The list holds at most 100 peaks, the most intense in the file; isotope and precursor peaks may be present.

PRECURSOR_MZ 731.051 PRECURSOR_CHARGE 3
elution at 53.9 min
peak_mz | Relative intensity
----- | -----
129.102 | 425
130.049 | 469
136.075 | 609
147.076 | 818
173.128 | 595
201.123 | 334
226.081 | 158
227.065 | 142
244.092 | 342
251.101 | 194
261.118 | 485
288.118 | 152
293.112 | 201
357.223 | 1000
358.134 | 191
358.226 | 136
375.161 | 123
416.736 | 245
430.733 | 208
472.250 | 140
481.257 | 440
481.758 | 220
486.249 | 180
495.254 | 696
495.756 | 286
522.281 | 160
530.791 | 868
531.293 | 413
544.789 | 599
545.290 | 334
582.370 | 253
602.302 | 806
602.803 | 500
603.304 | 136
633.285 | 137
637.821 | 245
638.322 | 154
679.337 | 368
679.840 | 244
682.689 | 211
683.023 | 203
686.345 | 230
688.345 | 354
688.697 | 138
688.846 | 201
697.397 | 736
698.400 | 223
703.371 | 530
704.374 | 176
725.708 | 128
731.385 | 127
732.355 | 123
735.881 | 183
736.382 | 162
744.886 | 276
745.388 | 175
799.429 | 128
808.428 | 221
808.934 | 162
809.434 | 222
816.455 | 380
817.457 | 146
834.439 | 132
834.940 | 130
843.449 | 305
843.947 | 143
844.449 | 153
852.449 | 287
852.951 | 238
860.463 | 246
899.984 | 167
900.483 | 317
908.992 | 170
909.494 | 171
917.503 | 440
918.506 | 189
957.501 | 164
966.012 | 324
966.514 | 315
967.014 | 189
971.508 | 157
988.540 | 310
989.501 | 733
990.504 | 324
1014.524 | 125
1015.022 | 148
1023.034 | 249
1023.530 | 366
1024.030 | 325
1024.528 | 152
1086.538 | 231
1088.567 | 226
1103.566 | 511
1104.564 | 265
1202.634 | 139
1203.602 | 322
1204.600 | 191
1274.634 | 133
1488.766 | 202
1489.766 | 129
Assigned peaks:
y1-NH3+	130.05
immonium Y	136.08
y1+	147.08
a2+	173.13
b2+	201.12
y2-NH3+	244.09
y2+	261.12
int DAT	288.12
int YE	293.11
b3+	357.22
y3-NH3+	358.13
b3+ isotope	358.23
y3+	375.16
b7++	430.73
b8-H2O++	486.25
b8++	495.25
b8++ isotope	495.76
b9++	544.79
b9++ isotope	545.29
b5+	582.37
b10++	602.30
b10++ isotope	602.80
b10++ 2nd isotope	603.30
int PKDYE	633.29
b11++	637.82
b11++ isotope	638.32
b12-H2O++	679.34
b12-H2O++ isotope	679.84
y6-NH3+	686.35
b12++	688.35
b12++ isotope	688.85
b6+	697.40
b6+ isotope	698.40
y6+	703.37
y6+ isotope	704.37
int PKDYEV	732.36
b13-H2O++	735.88
b13-H2O++ isotope	736.38
b13++	744.89
b13++ isotope	745.39
y7-NH3+	799.43
y7+	816.46
y7+ isotope	817.46
b15++	852.45
b15++ isotope	852.95
b7+	860.46
b16-H2O++	899.98
y8-NH3+	900.48
b16++	908.99
b16++ isotope	909.49
y8+	917.50
y8+ isotope	918.51
b17-NH3++	957.50
b17++	966.01
b17++ isotope	966.51
b17++ 2nd isotope	967.01
y9+	988.54
b8+	989.50
b8+ isotope	990.50
b18-NH3++	1014.52
b18-NH3++ isotope	1015.02
b18++	1023.03
b18++ isotope	1023.53
b18++ 2nd isotope	1024.03
b18++ 3rd isotope	1024.53
y10-NH3+	1086.54
b9+	1088.57
y10+	1103.57
y10+ isotope	1104.56
y11+	1202.63
b10+	1203.60
b10+ isotope	1204.60
b11+	1274.63
b13+	1488.77
b13+ isotope	1489.77
Top hit: SLRPKDYEVDATLKSLNNQ
Probability correct: 99%
Lower-ranked matches: none in contention
Formula: C94H155N27O33; Explained intensity: 80%; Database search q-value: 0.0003; Protein: Collagen alpha-2(I) chain (COL1A2, P08123); Organism: Homo sapiens; Precursor neutral mass: 2190.131 Da

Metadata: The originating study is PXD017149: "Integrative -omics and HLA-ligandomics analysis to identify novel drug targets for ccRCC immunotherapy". Organism: Homo sapiens. The sample: material: tumor tissue; clinical group: clear cell renal cell carcinoma; extract: HLA class II peptides (Tü39 and L243 immunoprecipitation). Protease: none. Fragment spectra were generated by HCD and measured on LTQ Orbitrap.